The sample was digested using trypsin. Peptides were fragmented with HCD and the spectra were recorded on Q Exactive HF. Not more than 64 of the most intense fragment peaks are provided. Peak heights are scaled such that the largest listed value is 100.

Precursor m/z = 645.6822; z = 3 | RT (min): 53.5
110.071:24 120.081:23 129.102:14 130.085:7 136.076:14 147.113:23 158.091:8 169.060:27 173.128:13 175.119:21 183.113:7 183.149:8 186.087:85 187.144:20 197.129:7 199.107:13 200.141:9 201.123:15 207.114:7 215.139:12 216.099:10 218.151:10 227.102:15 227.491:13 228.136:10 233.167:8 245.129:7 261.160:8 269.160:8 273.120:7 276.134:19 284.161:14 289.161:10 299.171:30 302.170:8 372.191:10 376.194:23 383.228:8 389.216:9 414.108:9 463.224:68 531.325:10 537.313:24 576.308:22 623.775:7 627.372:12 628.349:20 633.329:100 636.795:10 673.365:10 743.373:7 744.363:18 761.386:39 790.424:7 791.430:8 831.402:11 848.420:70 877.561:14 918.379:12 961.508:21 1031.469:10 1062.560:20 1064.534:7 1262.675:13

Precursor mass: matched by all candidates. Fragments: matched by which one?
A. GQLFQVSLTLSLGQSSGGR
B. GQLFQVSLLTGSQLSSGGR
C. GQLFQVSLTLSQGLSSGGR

The answer is C, GQLFQVSLTLSQGLSSGGR. b and y ions matched to peaks: 12 for A, 11 for B and 14 for C.

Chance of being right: 0.99
Interpreted peaks:
| m/z | ion |
|---|---|
| 120.081 | imm(F) |
| 158.091 | a_2 |
| 169.060 | b_2-17 |
| 173.128 | int. SL-28 |
| 175.119 | y_1 |
| 183.113 | int. SL-18 |
| 186.087 | b_2 |
| 187.144 | int. LT-28 |
| 197.129 | int. LT-18 |
| 200.141 | int. QV-28 |
| 201.123 | int. SL |
| 215.139 | int. LT |
| 216.099 | int. SQ |
| 228.136 | int. QV |
| 233.167 | int. LF-28 |
| 261.160 | int. LF |
| 273.120 | int. SQG |
| 276.134 | int. FQ |
| 284.161 | int. SLT-18 |
| 289.161 | y_3 |
| 299.171 | b_3 |
| 302.170 | int. SLT |
| 372.191 | y_8-18^2 |
| 376.194 | y_4 |
| 389.216 | int. QLF |
| 463.224 | y_5 |
| 576.308 | y_6 |
| 633.329 | y_7 |
| 673.365 | b_6 |
| 743.373 | b_7-17 |
| 744.363 | y_8-17 |
| 761.386 | y_8 |
| 831.402 | y_9-17 |
| 848.420 | y_9 |
| 961.508 | y_10 |
| 1062.560 | y_11 |
| 1262.675 | y_13 |